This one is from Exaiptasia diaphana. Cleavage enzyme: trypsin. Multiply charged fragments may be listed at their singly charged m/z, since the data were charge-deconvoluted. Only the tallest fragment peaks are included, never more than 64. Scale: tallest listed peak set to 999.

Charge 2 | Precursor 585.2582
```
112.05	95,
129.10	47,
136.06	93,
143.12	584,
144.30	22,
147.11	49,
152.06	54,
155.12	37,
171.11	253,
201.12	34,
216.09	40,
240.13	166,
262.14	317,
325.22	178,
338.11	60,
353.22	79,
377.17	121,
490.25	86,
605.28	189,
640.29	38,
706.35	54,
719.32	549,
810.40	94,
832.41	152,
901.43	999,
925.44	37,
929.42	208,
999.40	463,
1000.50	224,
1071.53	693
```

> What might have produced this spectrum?
AVS(+79.97)LNDLDDK - 99%

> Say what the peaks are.
y1	147.11
y2	262.14
y3	377.17
y4	490.25
y5	605.28
y6	719.32
y7	832.41
y8	999.40
b2	171.11
b3	338.11
y1-H2O	129.10
y8-H3PO4	901.43
y9-H3PO4	1000.50
b3-H3PO4	240.13
b4-H3PO4	353.22
b8-H3PO4	810.40
a2	143.12